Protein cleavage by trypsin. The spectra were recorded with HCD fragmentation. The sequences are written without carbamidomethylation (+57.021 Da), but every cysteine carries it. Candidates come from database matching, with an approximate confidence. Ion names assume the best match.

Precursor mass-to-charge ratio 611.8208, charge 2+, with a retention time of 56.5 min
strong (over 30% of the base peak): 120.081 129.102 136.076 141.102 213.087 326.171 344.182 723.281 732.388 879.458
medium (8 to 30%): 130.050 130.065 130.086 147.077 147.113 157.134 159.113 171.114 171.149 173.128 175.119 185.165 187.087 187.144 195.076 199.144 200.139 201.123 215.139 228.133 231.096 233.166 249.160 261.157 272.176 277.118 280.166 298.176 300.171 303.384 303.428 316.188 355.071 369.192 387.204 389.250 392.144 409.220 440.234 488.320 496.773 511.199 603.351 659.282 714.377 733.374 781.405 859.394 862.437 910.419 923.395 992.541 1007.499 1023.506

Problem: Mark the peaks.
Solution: immonium F = 120.081; y1-H2O+ = 129.102; b1+ = 130.050; y1-NH3+ = 130.086; y1+ = 147.113; internal-TL-CO = 187.144; b2-H2O+ = 213.087; internal-TL = 215.139; b2+ = 231.096; y2+ = 261.157; internal-FE = 277.118; a3+ = 316.188; b3-H2O+ = 326.171; b3+ = 344.182; y3+ = 389.250; internal-FED = 392.144; y7++ = 440.234; y4+ = 488.320; y8++ = 496.773; y5+ = 603.351; y6-H2O+ = 714.377; y6+ = 732.388; y7-NH3+ = 862.437; y7+ = 879.458; y8+ = 992.541

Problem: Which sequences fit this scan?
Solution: [Acetyl]-STLFEDVKNK (99%)

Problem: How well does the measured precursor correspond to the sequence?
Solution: The theoretical m/z is 611.8193, which gives an error of +2.4 ppm.

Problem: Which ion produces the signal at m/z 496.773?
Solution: m/z 496.773 corresponds to y8++, i.e. the last 8 residues (LFEDVKNK), charge 2+.